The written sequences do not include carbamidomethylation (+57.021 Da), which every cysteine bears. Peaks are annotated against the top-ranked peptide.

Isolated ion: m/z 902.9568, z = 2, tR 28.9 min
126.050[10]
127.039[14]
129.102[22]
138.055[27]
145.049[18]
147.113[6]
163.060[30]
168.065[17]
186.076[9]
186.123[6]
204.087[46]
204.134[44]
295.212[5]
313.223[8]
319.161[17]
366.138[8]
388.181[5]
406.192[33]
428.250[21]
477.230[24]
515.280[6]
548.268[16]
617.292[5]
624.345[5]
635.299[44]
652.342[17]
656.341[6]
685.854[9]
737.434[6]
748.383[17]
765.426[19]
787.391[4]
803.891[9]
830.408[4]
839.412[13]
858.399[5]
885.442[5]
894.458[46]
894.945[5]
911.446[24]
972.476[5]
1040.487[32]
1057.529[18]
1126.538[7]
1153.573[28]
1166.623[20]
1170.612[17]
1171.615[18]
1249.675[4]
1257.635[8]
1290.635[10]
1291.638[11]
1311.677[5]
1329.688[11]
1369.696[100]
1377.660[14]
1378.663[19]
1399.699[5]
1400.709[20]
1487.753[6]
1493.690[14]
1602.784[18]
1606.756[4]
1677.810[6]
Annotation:
894.458 → b8
204.134 → y2
635.299 → y7
406.192 → y4
1040.487 → y10
1153.573 → y11
477.230 → y5
911.446 → y9
129.102 → y1-H2O
428.250 → b4
1378.663 → y13 M+1
765.426 → b7
1057.529 → b9
1171.615 → b10 M+1
748.383 → y8
319.161 → y3
652.342 → b6
1170.612 → b10
548.268 → y6
1377.660 → y13
1291.638 → y12 M+1
1290.635 → y12
313.223 → b3
1257.635 → b11
147.113 → y1
186.123 → y2-H2O
515.280 → b5
737.434 → a7
624.345 → a6
388.181 → y4-H2O
617.292 → y7-H2O
295.212 → b3-H2O
Top candidate: KAIDSHLEYISAASDGK [0.99]
Precursor mass error: -0.7 ppm
Intensity explained: 55%
Bonds covered: 14 of 16
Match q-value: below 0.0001
Observed mass: 1803.899 Da
Order not fixed by the main ion series: K1-I3

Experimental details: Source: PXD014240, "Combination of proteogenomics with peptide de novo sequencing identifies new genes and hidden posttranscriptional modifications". The sample was obtained from Sordaria macrospora. Conditions of this sample: strain: R19027 (wild type); genotype: wild type; genome: PRJNA391581; material: mycelium; time: 7 days; medium: BMM liquid medium; method: trypsin digestion, pH 8. Proteins were digested with trypsin.